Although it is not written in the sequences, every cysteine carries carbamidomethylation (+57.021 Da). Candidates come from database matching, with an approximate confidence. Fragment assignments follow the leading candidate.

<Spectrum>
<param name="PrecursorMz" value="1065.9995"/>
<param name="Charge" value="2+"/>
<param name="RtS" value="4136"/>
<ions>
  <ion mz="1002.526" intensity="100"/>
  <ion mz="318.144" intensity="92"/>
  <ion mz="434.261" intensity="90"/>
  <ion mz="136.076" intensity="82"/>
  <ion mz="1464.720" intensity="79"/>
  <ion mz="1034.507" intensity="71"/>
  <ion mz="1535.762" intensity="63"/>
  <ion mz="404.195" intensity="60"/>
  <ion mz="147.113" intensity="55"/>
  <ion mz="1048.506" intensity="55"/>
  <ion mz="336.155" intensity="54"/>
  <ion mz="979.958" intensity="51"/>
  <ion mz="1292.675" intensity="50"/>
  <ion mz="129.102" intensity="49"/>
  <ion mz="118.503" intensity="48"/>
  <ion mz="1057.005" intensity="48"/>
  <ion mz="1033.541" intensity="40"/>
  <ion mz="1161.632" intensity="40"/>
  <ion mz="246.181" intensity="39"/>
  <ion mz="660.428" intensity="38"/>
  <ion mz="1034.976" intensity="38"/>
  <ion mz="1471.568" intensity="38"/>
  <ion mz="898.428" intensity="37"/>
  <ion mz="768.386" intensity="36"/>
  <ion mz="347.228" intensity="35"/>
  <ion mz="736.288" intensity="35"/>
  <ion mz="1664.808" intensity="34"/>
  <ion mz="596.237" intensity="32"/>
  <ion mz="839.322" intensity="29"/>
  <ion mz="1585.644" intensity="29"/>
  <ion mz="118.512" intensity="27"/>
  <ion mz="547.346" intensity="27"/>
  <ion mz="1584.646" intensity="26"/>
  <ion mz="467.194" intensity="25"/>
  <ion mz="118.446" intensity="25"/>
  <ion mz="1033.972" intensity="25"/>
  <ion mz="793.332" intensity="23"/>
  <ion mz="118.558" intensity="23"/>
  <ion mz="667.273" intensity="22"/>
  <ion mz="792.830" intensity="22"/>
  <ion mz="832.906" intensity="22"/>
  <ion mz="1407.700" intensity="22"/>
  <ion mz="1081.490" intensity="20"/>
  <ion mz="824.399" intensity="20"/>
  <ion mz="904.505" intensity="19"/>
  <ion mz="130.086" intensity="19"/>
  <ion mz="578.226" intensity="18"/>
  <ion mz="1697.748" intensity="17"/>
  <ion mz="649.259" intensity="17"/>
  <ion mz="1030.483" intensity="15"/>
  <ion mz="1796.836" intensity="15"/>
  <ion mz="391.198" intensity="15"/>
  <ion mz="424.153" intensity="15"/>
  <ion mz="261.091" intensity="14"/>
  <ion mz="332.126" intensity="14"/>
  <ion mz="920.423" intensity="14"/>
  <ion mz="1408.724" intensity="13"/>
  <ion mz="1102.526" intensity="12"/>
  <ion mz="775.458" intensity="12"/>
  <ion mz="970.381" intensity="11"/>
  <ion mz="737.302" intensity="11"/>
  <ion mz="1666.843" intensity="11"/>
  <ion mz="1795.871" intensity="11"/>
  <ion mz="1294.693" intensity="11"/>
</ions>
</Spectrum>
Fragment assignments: {"129.102": "y1-H2O", "130.086": "y1-NH3", "136.076": "imm Y", "147.113": "y1", "246.181": "y2", "261.091": "ME internal", "318.144": "b3-H2O", "332.126": "MEA internal", "336.155": "b3", "347.228": "y3", "424.153": "YME internal", "434.261": "y4", "467.194": "b4", "547.346": "y5", "578.226": "b5-H2O", "596.237": "b5", "649.259": "b6-H2O", "660.428": "y6", "667.273": "b6", "736.288": "b13^2", "768.386": "y14^2", "775.458": "y7", "792.830": "b14^2", "793.332": "b14^2+i", "824.399": "y15-NH3^2", "832.906": "y15^2", "839.322": "b8", "898.428": "y16^2", "904.505": "y8", "979.958": "y17^2", "1030.483": "y18^2", "1033.541": "y9", "1057.005": "precursor-H2O^2", "1161.632": "y10", "1292.675": "y11", "1407.700": "y12", "1464.720": "y13", "1471.568": "b13", "1535.762": "y14", "1584.646": "b14", "1585.644": "b14+i", "1664.808": "y15", "1697.748": "b15"}
Match: ATYMEAGDMKEEDIISTVK [99%]
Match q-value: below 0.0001 | Precursor neutral mass: 2129.984 Da | Stretches of unproven order: none

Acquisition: The proteins had been digested by trypsin. Tandem mass spectra were obtained on Orbitrap Exploris 480 by means of HCD fragmentation.